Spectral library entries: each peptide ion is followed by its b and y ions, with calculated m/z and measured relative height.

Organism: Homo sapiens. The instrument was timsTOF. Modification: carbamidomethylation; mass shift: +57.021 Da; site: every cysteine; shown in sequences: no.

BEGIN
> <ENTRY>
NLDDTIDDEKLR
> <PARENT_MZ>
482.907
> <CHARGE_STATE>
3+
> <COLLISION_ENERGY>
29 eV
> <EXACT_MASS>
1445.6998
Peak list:
288.203 [475](y2) 330.687 [574](y5(2+)) 416.298 [247](y3) 444.743 [415](y7(2+)) 495.267 [682](y8(2+))
545.341 [232](y4) 552.780 [336](y9(2+)) 559.236 [193](b5) 610.294 [109](y10(2+)) 660.367 [302](y5)
666.836 [583](y11(2+)) 775.394 [999](y6) 888.479 [356](y7) 989.526 [262](y8) 1104.553 [242](y9)
1219.580 [262](y10)
END

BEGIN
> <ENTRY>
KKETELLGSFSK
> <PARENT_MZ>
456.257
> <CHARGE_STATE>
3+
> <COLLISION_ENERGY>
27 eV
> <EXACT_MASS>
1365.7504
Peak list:
234.145 [786](y2) 365.211 [999](b6(2+)) 381.213 [411](y3) 468.245 [347](y4) 525.267 [701](y5)
616.330 [333](b5) 638.351 [262](y6) 729.414 [411](b6) 751.435 [298](y7)
END

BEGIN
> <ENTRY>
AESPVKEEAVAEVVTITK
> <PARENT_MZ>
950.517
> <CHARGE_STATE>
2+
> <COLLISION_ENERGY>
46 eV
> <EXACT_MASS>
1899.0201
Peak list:
462.292 [500](y4) 484.240 [519](b5) 561.361 [565](y5) 660.429 [622](y6) 741.378 [443](b7)
860.509 [999](y8) 870.420 [829](b8) 959.577 [198](y9) 1030.614 [226](y10) 1040.526 [490](b10)
1111.563 [452](b11) 1159.657 [490](y11) 1240.606 [584](b12) 1288.699 [462](y12)
END

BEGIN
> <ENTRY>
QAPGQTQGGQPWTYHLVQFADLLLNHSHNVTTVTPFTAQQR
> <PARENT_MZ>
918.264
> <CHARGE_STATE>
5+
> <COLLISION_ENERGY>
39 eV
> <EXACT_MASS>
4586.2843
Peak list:
424.225 [999](y7(2+)) 474.749 [502](y8(2+)) 603.321 [148](y5) 750.389 [207](y6) 768.364 [248](b8)
847.442 [177](y7) 948.490 [420](y8) 953.444 [171](b10) 969.482 [260](y17(2+)) 1098.535 [355](b20(2+))
1249.654 [367](y11) 1369.704 [230](y24(2+))
END

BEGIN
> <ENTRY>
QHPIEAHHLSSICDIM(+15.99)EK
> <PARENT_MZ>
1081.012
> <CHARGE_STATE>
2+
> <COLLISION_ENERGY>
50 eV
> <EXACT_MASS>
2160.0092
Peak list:
676.341 [898](b6) 924.417 [739](y7) 1011.449 [565](y8) 1098.481 [927](y9) 1237.607 [999](b11)
END

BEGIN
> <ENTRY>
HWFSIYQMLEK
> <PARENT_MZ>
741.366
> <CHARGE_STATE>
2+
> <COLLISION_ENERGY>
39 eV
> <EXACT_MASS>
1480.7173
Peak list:
276.155 [708](y2) 324.146 [749](b2) 389.239 [479](y3) 471.214 [541](b3) 520.280 [666](y4)
558.246 [219](b4) 671.330 [250](b5) 811.402 [635](y6) 834.393 [354](b6) 924.486 [531](y7)
962.452 [999](b7) 1011.518 [406](y8) 1093.492 [770](b8) 1158.586 [884](y9) 1344.666 [385](y10)
END

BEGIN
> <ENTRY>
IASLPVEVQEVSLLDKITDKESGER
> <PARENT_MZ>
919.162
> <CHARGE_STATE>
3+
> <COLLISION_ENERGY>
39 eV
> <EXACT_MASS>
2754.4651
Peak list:
272.160 [393](b3) 385.245 [744](b4) 581.366 [606](b6) 705.353 [468](y6) 710.408 [872](b7)
795.920 [924](y14(2+)) 809.477 [244](b8) 909.976 [786](y16(2+)) 921.427 [999](y8) 1023.539 [521](y18(2+))
1088.061 [797](y19(2+)) 1137.595 [531](y20(2+)) 1186.121 [765](y21(2+)) 1277.633 [872](y11)
END

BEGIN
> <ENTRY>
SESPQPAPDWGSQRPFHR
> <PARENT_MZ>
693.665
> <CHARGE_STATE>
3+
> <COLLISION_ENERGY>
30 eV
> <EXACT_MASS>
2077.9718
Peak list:
356.704 [751](y5(2+)) 529.225 [292](b5) 585.799 [396](y9(2+)) 691.839 [380](y11(2+)) 697.315 [352](b7)
775.884 [999](y13(2+)) 888.440 [400](y15(2+)) 931.956 [252](y16(2+))
END

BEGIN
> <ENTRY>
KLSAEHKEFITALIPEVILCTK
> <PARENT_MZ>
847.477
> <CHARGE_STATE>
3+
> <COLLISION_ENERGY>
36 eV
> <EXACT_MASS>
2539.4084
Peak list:
480.265 [378](y8(2+)) 521.275 [194](y4) 529.298 [427](b5) 634.359 [292](y5) 642.851 [416](b11(2+))
678.370 [443](b12(2+)) 733.428 [270](y6) 734.912 [756](b13(2+)) 735.934 [340](y13(2+)) 791.454 [605](b14(2+))
794.452 [378](b7) 862.470 [200](y7) 904.501 [335](b16(2+)) 938.037 [194](y16(2+)) 959.523 [999](y8)
1072.607 [113](y9) 1150.122 [427](y20(2+))
END

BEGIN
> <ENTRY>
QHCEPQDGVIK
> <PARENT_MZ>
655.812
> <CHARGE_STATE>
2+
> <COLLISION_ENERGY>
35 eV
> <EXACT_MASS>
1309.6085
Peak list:
260.197 [395](y2) 416.287 [999](y4) 531.314 [507](y5) 555.198 [686](b4) 652.251 [343](b5)
659.372 [268](y6) 756.425 [679](y7) 780.309 [268](b6) 885.468 [432](y8) 952.358 [313](b8)
1045.498 [336](y9) 1051.426 [336](b9) 1164.510 [425](b10)
END

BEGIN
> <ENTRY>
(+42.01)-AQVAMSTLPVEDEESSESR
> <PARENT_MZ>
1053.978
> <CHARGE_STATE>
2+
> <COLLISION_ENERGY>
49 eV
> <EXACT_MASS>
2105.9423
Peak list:
242.114 [135](b2) 341.182 [344](b3) 391.194 [74](y3) 412.219 [999](b4) 478.226 [126](y4)
543.260 [970](b5) 565.258 [56](y5) 630.292 [128](b6) 694.300 [50](y6) 731.339 [223](b7)
823.343 [133](y7) 938.370 [146](y8) 1067.412 [185](y9) 1166.481 [45](y10) 1263.534 [385](y11)
1376.618 [77](y12) 1477.665 [110](y13) 1564.697 [119](y14)
END

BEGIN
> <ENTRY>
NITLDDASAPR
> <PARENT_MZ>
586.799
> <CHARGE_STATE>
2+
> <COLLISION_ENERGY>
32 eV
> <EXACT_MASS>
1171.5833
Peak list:
228.134 [143](b2) 272.172 [117](y2) 329.182 [160](b3) 343.209 [224](y3) 430.241 [272](y4)
442.266 [277](b4) 501.278 [353](y5) 616.305 [599](y6) 672.320 [83](b6) 731.332 [818](y7)
743.357 [184](b7) 844.416 [515](y8) 901.426 [95](b9) 945.464 [999](y9) 1058.548 [55](y10)
END